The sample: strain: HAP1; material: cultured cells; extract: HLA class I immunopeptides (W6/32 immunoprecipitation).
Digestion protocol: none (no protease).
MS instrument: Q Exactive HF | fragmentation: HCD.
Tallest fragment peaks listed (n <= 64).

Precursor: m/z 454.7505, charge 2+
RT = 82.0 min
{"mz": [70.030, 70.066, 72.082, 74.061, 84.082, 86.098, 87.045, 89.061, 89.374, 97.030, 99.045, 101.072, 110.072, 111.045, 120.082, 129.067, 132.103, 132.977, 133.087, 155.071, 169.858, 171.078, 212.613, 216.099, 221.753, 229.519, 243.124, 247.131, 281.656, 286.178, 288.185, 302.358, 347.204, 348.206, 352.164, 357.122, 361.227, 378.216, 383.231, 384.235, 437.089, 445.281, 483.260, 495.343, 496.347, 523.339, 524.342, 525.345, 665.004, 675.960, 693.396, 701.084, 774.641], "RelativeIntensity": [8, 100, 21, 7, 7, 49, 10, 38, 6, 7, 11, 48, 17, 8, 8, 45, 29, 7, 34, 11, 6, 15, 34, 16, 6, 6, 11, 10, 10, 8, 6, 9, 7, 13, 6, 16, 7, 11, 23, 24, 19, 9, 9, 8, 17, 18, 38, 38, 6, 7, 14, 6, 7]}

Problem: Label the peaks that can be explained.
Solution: y1 = 132.103, y2 = 247.131, y4 = 483.260, y6 = 693.396, y6 2+ = 347.204, b2 = 129.067, b3 = 216.099, a2 = 101.072, PLH internal = 348.206, HVD internal = 352.164, immonium P = 70.066, immonium V = 72.082, immonium L/I = 86.098, immonium H = 110.072

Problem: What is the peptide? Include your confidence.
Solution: GASPLHVDL (95%)

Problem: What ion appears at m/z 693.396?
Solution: m/z 693.396 is assigned as y6, that is, the last 6 residues (PLHVDL), charge 1+.

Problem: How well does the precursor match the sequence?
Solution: That is an error of +11.1 ppm, since the calculated m/z is 454.7454.